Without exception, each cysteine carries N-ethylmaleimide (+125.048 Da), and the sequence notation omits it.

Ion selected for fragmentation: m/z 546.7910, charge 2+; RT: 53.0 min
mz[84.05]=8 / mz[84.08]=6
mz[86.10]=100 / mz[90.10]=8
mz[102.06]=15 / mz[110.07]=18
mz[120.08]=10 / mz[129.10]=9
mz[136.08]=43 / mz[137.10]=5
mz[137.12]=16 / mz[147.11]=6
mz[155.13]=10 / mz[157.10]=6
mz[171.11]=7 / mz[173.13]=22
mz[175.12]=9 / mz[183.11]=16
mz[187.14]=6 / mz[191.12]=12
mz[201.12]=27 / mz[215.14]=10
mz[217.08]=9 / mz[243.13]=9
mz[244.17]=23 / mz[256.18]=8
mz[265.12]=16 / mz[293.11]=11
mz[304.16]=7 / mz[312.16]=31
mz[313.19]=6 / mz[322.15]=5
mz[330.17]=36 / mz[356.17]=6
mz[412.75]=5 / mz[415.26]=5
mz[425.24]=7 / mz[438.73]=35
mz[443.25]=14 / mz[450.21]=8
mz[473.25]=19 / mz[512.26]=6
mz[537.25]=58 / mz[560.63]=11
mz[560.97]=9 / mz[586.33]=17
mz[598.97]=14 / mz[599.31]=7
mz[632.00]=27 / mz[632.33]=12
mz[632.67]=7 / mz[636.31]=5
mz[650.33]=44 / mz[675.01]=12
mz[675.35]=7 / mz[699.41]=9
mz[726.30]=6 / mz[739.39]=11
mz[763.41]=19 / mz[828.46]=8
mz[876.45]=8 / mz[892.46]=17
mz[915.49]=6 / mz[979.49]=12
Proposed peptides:
1. LSELLSQM(+15.99)R: 99%
PTMs: oxidation on M8
Elemental formula: C45H81N13O16S
Monoisotopic mass: 1091.5645 Da
Precursor error: +2.7 ppm
Explained intensity: 56%
Cleavages seen: 8 of 8
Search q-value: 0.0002
Neutral mass: 1091.567 Da
Ions assigned:
mz[84.05]=8 (imm. E-H2O) / mz[84.08]=6 (n/a)
mz[86.10]=100 (imm. L/I) / mz[90.10]=8 (n/a)
mz[102.06]=15 (imm. E) / mz[110.07]=18 (n/a)
mz[120.08]=10 (n/a) / mz[129.10]=9 (n/a)
mz[136.08]=43 (n/a) / mz[137.10]=5 (n/a)
mz[137.12]=16 (n/a) / mz[147.11]=6 (n/a)
mz[155.13]=10 (n/a) / mz[157.10]=6 (n/a)
mz[171.11]=7 (n/a) / mz[173.13]=22 (a2+)
mz[175.12]=9 (y1+) / mz[183.11]=16 (b2-H2O+)
mz[187.14]=6 (n/a) / mz[191.12]=12 (n/a)
mz[201.12]=27 (b2+) / mz[215.14]=10 (int(EL-CO))
mz[217.08]=9 (int(SE)) / mz[243.13]=9 (int(EL))
mz[244.17]=23 (n/a) / mz[256.18]=8 (n/a)
mz[265.12]=16 (n/a) / mz[293.11]=11 (n/a)
mz[304.16]=7 (n/a) / mz[312.16]=31 (b3-H2O+)
mz[313.19]=6 (n/a) / mz[322.15]=5 (y2+)
mz[330.17]=36 (b3+) / mz[356.17]=6 (n/a)
mz[412.75]=5 (n/a) / mz[415.26]=5 (a4+)
mz[425.24]=7 (b4-H2O+) / mz[438.73]=35 (n/a)
mz[443.25]=14 (b4+) / mz[450.21]=8 (y3+)
mz[473.25]=19 (y4-CH4SO+) / mz[512.26]=6 (n/a)
mz[537.25]=58 (y4+) / mz[560.63]=11 (n/a)
mz[560.97]=9 (n/a) / mz[586.33]=17 (y5-CH4SO+)
mz[598.97]=14 (n/a) / mz[599.31]=7 (n/a)
mz[632.00]=27 (n/a) / mz[632.33]=12 (n/a)
mz[632.67]=7 (n/a) / mz[636.31]=5 (n/a)
mz[650.33]=44 (y5+) / mz[675.01]=12 (n/a)
mz[675.35]=7 (n/a) / mz[699.41]=9 (y6-CH4SO+)
mz[726.30]=6 (n/a) / mz[739.39]=11 (n/a)
mz[763.41]=19 (y6+) / mz[828.46]=8 (y7-CH4SO+)
mz[876.45]=8 (n/a) / mz[892.46]=17 (y7+)
mz[915.49]=6 (y8-CH4SO+) / mz[979.49]=12 (y8+)

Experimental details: The analysed material came from Drosophila melanogaster. The sample: strain: S2R+; material: cells; silac mix: Hakai knockdown (heavy) vs lacZ control knockdown (light), forward. The proteins were cleaved with trypsin. These are HCD spectra acquired on Q Exactive Plus.